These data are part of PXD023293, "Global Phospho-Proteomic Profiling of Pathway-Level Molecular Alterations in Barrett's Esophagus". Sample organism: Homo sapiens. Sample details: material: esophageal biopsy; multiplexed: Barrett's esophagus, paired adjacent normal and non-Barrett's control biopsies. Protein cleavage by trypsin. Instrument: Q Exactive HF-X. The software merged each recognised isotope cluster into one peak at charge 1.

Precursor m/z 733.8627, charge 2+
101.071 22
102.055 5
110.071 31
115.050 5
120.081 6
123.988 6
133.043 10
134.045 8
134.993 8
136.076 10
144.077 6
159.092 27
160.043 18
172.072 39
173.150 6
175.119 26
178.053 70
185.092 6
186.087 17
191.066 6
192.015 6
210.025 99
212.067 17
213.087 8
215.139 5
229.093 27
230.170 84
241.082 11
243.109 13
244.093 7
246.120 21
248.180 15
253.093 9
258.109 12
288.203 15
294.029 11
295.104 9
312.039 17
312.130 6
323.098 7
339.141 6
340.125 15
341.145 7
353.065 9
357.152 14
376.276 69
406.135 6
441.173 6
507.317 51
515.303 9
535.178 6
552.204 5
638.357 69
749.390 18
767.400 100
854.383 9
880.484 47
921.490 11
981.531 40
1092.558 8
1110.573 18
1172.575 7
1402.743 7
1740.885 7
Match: NGGQETIEMMK[+229.1629] 99%
Elemental formula: C57[13C]4H104N15[15N]O21S2; Theoretical neutral mass: 1465.7108 Da; Cleavages seen: 9 of 10; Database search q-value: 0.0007; Protein: Desmocollin-3 (DSC3, Q14574); Residues: 773-783; Organism: Homo sapiens
Peak assignments:
* 376.276 = y(1)
* 507.317 = y(2)
* 638.357 = y(3)
* 767.400 = y(4)
* 880.484 = y(5)
* 981.531 = y(6)
* 1110.573 = y(7)
* 172.072 = b(2)
* 229.093 = b(3)
* 357.152 = b(4)
* 749.390 = y(4)-H2O
* 1092.558 = y(7)-H2O
* 212.067 = b(3)-NH3
* 339.141 = b(4)-H2O
* 340.125 = b(4)-NH3
* 144.077 = a(2)
* 115.050 = int GG
* 186.087 = int GQ
* 215.139 = int TI
* 243.109 = int GGQ
* 258.109 = int QE
* 101.071 = immonium Q
* 102.055 = immonium E
* 230.170 = whole tag